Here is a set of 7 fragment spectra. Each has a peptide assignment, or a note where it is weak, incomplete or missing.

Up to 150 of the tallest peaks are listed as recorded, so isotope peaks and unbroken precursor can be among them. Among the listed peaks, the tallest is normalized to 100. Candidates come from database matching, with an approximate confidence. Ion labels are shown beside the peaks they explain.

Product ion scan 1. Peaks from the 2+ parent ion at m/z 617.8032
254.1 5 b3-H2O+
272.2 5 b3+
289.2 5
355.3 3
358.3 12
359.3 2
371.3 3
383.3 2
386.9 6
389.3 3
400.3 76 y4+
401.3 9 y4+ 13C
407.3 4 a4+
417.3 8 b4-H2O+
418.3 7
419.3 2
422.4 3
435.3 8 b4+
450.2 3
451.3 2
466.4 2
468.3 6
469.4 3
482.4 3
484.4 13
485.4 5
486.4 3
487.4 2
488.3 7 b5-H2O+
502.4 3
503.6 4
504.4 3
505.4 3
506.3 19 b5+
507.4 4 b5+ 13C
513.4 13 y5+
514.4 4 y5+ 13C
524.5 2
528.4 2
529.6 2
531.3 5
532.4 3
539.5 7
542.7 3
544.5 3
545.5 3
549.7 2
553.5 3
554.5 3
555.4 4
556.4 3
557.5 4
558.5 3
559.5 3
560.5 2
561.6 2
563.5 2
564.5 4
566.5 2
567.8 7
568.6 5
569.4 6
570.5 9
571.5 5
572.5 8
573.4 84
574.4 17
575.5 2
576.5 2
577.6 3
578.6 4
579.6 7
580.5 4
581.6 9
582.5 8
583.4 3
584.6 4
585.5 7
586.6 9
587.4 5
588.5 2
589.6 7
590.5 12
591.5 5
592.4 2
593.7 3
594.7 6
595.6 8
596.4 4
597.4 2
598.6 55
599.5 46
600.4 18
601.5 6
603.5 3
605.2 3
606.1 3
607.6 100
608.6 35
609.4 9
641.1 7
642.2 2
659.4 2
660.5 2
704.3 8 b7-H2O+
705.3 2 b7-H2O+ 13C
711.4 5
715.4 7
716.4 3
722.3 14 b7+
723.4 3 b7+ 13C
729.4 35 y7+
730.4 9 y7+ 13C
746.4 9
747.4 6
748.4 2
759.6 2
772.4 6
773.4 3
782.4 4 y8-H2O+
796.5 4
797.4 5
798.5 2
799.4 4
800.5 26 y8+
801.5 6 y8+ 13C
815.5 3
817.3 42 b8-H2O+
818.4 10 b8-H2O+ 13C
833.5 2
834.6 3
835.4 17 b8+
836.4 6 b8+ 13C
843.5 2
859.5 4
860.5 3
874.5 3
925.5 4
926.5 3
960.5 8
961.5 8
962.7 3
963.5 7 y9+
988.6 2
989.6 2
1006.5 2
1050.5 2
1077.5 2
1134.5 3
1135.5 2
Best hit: (+26)-TGSYADTLPAGR, probability 0.35
Observed mass: 1233.592 Da

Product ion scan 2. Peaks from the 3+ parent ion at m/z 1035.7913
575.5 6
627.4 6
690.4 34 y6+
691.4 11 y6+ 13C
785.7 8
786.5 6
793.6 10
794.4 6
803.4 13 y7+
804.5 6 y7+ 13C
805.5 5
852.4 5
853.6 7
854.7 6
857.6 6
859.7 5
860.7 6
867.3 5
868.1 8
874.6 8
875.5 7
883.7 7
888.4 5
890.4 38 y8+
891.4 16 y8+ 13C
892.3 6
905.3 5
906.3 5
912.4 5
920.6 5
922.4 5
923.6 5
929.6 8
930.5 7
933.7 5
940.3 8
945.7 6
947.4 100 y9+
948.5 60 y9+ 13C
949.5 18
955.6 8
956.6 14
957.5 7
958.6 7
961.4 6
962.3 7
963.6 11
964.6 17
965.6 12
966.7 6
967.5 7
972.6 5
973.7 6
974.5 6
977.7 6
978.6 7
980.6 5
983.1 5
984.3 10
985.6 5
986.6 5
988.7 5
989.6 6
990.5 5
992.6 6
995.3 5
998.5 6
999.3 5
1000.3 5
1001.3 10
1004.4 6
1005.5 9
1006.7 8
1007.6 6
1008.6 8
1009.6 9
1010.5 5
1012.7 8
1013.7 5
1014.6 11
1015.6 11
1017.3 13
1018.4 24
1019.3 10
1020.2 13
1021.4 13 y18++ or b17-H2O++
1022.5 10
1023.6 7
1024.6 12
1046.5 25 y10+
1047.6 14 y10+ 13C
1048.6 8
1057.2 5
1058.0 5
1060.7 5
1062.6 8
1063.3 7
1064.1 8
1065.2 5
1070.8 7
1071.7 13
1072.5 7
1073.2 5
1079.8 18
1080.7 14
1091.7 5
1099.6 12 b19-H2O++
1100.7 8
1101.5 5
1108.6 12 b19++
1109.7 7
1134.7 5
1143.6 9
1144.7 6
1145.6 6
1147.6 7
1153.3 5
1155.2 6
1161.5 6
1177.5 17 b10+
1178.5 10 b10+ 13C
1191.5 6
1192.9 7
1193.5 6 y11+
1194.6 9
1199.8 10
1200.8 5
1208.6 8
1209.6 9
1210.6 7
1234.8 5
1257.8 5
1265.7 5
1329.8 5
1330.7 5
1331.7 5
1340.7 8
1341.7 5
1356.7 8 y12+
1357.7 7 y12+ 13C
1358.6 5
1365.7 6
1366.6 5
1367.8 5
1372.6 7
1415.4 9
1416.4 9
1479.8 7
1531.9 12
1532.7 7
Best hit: GIM(diox)EGEYDHLPEQAFYM(ox)VGSIDEAVEK, probability 0.65; else GIM(diox)EGEYDH(ox)LPEQAFYMVGSIDEAVEK, probability 0.15
Same sequence; the site is what is uncertain.
Observed mass: 3104.352 Da

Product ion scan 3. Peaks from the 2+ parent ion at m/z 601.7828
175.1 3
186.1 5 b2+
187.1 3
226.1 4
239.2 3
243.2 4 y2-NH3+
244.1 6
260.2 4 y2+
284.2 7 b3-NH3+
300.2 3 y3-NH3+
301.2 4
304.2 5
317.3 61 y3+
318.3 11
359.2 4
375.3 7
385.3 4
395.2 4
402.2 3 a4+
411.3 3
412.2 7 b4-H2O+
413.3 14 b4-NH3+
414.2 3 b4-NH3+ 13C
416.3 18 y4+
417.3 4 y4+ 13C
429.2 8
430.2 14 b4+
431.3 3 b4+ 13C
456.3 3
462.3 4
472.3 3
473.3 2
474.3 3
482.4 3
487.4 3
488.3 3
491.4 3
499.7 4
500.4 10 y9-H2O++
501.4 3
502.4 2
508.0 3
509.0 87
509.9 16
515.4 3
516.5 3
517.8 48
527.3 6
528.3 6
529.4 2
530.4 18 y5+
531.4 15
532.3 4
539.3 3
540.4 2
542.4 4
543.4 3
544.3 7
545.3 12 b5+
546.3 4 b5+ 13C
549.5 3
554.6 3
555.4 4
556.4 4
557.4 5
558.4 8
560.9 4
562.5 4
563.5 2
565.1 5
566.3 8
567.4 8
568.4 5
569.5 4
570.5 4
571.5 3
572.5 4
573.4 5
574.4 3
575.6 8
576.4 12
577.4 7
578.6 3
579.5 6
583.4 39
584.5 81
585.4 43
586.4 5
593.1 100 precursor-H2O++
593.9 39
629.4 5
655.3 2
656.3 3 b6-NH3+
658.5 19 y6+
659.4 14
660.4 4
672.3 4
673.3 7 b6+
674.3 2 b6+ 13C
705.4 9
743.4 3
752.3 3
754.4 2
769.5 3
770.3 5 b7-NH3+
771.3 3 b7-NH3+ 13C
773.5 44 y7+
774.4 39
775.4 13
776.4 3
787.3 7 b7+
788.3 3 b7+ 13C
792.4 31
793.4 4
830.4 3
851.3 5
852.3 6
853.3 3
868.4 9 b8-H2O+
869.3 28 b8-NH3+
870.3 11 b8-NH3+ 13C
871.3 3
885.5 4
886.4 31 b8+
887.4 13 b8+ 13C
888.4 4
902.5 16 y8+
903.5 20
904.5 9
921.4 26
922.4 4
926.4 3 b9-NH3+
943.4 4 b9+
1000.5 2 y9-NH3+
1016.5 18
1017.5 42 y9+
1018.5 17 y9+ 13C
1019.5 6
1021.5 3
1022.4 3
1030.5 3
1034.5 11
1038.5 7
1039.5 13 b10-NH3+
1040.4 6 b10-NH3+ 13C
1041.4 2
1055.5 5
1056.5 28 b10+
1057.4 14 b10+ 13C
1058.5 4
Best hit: GQN(deam)EDQNVGIK, probability 0.70; else GQ(deam)NEDQNVGIK, probability 0.25
Same sequence; the site is what is uncertain.
Observed mass: 1201.551 Da

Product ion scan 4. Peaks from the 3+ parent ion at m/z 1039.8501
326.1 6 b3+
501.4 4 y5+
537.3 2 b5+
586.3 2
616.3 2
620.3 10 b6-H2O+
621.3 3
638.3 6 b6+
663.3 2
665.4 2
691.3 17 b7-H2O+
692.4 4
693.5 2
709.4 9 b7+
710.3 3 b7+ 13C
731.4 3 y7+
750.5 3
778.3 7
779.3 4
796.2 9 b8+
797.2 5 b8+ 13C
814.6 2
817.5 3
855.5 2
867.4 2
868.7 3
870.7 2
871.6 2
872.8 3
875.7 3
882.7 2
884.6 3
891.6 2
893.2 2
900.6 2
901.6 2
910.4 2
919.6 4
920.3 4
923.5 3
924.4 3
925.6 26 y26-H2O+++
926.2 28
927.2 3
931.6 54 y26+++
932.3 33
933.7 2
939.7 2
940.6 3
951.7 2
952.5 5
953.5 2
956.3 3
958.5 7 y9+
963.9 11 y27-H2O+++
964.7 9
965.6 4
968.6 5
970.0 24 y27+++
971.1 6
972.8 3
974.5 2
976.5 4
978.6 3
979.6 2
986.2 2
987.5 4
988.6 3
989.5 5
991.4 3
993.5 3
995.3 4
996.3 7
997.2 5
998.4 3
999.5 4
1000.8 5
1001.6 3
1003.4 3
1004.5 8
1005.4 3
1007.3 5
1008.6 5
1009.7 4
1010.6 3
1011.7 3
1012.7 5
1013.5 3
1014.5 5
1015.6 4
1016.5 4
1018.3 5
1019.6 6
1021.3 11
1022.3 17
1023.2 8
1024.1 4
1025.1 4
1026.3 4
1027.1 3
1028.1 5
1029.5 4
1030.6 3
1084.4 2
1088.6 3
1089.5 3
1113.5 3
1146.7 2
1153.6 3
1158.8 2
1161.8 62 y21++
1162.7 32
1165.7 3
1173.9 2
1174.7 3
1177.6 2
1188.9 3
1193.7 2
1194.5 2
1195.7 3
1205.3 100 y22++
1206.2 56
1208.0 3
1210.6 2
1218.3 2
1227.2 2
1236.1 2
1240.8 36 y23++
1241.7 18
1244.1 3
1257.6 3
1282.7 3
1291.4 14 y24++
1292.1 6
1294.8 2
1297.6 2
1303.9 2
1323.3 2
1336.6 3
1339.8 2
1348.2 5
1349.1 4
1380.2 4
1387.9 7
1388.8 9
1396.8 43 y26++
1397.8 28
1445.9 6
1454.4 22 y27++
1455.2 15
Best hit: (+26)-LADPNTASPYASYLQYGHIANIDDIIAGK, probability 0.90
Modifications: an acetaldehyde adduct on the N-terminus; Explained intensity: 42%; Observed mass: 3116.528 Da

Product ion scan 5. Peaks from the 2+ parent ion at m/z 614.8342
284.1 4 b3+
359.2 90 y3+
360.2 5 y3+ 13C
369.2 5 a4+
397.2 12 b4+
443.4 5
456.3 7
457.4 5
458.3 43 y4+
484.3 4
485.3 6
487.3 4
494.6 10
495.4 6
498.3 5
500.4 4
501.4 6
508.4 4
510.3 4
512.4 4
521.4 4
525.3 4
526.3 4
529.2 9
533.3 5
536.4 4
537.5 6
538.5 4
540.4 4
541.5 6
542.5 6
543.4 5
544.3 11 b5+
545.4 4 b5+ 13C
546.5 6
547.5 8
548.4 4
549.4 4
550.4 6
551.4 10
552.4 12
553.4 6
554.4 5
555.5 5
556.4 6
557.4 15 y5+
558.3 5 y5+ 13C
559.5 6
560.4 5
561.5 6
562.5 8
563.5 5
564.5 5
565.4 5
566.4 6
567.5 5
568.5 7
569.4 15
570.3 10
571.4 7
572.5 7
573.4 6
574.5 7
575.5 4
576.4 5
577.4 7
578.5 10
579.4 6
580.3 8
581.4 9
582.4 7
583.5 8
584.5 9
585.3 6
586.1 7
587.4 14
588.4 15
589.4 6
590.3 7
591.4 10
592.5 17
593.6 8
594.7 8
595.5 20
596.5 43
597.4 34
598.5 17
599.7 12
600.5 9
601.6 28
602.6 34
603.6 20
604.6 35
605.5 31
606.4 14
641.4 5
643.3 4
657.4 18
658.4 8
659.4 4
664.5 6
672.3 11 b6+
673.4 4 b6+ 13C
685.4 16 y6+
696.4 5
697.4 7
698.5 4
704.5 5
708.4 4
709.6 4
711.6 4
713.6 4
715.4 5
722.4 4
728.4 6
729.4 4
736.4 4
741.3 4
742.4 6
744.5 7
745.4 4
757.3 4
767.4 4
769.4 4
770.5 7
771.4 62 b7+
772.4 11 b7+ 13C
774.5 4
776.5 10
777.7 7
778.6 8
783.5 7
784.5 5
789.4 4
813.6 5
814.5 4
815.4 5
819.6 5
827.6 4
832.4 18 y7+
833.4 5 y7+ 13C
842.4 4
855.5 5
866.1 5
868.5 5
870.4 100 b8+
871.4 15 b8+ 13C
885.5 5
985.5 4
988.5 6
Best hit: (+26)-AGEIFQVVPSR, probability 0.85
Modifications: an acetaldehyde adduct on the N-terminus; Explained intensity: 30%; Observed mass: 1227.654 Da

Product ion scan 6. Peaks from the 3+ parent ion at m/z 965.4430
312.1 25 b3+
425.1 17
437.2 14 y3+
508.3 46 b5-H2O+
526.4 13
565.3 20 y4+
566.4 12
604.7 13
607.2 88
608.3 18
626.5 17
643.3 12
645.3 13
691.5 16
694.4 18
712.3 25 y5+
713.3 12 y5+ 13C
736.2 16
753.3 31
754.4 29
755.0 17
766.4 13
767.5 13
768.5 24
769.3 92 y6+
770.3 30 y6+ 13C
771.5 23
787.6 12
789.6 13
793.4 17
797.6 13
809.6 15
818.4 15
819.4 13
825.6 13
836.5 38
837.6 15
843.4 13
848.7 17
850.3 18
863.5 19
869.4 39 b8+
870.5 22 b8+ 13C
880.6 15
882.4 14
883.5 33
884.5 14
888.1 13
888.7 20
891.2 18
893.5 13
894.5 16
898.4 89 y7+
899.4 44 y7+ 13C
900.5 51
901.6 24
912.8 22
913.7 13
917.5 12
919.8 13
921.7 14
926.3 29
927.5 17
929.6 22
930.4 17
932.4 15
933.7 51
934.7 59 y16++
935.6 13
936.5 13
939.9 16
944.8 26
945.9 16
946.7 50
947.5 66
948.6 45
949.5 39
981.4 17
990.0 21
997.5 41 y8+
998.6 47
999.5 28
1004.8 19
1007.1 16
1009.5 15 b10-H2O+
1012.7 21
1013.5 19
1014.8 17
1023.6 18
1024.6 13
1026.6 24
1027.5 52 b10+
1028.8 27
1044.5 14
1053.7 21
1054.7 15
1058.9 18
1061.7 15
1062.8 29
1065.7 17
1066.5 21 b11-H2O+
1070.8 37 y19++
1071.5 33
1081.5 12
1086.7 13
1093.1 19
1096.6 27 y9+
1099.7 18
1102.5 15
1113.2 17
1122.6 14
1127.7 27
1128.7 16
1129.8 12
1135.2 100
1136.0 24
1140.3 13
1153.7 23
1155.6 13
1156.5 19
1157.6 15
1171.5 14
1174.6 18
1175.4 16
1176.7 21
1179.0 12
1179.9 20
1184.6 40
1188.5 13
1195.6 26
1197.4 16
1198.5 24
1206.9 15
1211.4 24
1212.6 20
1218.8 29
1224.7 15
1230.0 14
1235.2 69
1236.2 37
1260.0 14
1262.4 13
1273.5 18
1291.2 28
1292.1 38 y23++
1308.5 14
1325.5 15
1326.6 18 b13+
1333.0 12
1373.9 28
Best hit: (+26)-EGVITVEDGTGLEDELDVVEGM(ox)QFDR, probability 0.90
Modifications: an acetaldehyde adduct on the N-terminus and oxidation on M22; Explained intensity: 22%; Observed mass: 2893.307 Da

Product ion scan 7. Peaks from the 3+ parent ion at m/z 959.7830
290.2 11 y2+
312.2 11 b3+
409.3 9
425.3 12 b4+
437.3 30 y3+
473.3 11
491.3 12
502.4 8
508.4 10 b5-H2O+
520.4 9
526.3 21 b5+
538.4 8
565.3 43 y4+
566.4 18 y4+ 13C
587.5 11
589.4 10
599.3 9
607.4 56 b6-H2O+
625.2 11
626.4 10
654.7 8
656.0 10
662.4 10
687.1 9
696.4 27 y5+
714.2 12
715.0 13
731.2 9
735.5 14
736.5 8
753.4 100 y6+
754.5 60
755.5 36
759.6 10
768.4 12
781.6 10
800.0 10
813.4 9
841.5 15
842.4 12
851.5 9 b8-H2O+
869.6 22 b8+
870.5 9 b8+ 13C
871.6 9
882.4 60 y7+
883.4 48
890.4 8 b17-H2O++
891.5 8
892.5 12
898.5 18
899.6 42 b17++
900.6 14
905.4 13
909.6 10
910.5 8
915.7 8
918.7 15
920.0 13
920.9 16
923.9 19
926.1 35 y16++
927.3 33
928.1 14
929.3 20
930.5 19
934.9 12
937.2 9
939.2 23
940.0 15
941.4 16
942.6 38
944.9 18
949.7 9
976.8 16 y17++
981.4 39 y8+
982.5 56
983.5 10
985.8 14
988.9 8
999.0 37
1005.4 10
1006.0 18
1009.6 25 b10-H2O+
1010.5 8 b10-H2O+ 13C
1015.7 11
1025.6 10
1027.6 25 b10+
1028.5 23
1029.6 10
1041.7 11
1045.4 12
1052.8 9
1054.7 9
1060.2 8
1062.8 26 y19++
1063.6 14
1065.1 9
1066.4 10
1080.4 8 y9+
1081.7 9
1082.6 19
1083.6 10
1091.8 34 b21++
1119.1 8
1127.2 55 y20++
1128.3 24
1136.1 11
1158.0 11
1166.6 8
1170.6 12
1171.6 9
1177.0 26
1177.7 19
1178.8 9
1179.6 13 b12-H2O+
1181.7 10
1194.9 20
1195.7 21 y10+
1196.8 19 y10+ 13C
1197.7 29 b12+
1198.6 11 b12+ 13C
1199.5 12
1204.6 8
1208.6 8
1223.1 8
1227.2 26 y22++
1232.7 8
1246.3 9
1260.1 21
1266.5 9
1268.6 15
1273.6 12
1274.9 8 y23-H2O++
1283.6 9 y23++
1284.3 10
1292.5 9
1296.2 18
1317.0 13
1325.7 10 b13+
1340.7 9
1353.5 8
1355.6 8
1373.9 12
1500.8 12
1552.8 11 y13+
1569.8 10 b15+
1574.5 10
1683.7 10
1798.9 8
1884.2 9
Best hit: (+26)-EGVITVEDGTGLQDELDVVEGMQFDR, probability 0.90
Modifications: an acetaldehyde adduct on the N-terminus; Explained intensity: 38%; Observed mass: 2876.327 Da

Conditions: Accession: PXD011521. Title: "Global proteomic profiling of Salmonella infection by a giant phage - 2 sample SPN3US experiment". Peptides were produced with trypsin as the protease. MS/MS acquired on LTQ Orbitrap Velos. The fragment scans are low resolution (about ±0.5 m/z).